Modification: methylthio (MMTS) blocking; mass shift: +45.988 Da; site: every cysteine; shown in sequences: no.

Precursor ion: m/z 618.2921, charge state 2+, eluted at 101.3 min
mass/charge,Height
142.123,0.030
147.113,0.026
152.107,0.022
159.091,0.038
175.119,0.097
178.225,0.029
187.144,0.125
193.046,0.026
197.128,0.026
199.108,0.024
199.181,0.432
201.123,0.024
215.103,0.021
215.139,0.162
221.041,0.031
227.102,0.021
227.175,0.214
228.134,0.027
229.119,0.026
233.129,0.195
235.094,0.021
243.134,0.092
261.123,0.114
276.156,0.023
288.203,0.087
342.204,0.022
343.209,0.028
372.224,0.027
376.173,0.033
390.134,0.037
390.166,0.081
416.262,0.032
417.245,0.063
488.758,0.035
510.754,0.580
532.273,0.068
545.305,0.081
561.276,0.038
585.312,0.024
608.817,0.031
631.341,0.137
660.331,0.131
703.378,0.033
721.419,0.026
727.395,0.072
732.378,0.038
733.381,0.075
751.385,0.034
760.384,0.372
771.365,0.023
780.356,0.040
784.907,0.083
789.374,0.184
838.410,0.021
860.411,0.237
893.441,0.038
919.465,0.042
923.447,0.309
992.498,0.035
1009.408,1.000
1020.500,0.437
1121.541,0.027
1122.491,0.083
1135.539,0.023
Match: LLCAEDEQIR
Probability: 99%
Chemical formula: C50H86N14O18S2
Monoisotopic mass: 1234.5686 Da
Precursor mass error: +0.9 ppm
Source protein: Growth factor receptor-bound protein 10 (Grb10, Q60760)
Location: 406-415
Taxon: Mus musculus
Precursor neutral mass: 1234.570 Da
Marked peaks: 175.119 = y1, 288.203 = y2, 416.262 = y3, 545.305 = y4, 660.331 = y5, 789.374 = y6, 860.411 = y7, 1009.408 = y8, 1122.491 = y9, 227.175 = b2, 376.173 = b3, 771.365 = y6-H2O, 199.181 = a2
Likely interfering peptide: LTPYEVDELR, 2+, precursor 617.82. Ions: 215.139 = b2, 417.245 = y3, 532.273 = y4, 631.341 = y5, 760.384 = y6, 923.447 = y7, 1020.500 = y8, 1121.541 = y9

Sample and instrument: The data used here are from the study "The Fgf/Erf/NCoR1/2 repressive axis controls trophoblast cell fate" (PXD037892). The specimen is from Mus musculus. Recorded for this sample: strain: TSGFP trophoblast stem cell line; material: trophoblast stem cells; genotype: Tbl1x-3xFlag overexpression; treatment: PD0325901; dose: 3 µM; extract: anti-FLAG co-immunoprecipitation of nuclear extract, on-bead digest; method: Orbitrap Fusion Lumos. The peptides come from proteins digested with trypsin. The experiment used HCD for fragmentation.